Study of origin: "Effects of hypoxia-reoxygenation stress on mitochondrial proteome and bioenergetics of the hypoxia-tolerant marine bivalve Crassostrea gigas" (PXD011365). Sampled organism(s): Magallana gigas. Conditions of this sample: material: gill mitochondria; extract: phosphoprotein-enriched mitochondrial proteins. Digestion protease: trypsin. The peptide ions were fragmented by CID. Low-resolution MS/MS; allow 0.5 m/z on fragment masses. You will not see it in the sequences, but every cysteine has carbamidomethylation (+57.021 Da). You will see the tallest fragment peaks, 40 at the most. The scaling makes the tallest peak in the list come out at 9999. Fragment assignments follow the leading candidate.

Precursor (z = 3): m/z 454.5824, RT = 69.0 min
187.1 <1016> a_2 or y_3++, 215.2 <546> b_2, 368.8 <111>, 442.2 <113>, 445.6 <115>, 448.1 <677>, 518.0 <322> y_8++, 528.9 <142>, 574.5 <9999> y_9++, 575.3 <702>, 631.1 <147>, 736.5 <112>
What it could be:
#1 TILDKCEEIIK [90%]
Elemental formula: C59H104N14O20S; Theoretical neutral mass: 1360.7272 Da; Share of listed intensity explained: 85%; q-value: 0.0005; Measured neutral mass: 1360.725 Da; Stretches of unproven order: T1-I2, D4-K11